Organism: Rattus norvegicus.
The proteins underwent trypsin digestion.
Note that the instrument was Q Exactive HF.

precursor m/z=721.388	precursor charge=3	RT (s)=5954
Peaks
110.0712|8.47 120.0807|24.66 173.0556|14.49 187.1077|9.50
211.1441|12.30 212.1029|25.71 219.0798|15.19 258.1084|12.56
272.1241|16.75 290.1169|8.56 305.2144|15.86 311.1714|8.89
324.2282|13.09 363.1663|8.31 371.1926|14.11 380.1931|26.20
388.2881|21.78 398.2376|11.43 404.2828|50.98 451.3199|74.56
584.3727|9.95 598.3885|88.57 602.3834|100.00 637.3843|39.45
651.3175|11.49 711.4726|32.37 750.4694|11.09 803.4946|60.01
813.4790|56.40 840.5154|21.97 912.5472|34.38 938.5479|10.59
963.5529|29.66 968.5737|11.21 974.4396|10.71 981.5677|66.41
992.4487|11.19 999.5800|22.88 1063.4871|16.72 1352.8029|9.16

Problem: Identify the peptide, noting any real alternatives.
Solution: {"MSATFIGNSTAIQELFK[TMTpro]": "99%"}

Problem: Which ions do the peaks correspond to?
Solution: 120.08 (F immonium), 219.08 (b2), 290.12 (b3), 305.21 (intact tag), 371.19 (int(IQE)), 451.32 (y1), 598.39 (y2), 651.32 (b6), 711.47 (y3), 840.52 (y4), 968.57 (y5), 992.45 (b10-H2O), 1063.49 (b11-H2O)

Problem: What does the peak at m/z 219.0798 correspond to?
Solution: At m/z 219.0798: b2, corresponding to the first 2 residues (MS), charge 1+.

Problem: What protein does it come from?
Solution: Tubulin beta-4B chain (Tubb4b, Q6P9T8), residues 363 to 379 (shared; other genes: 4).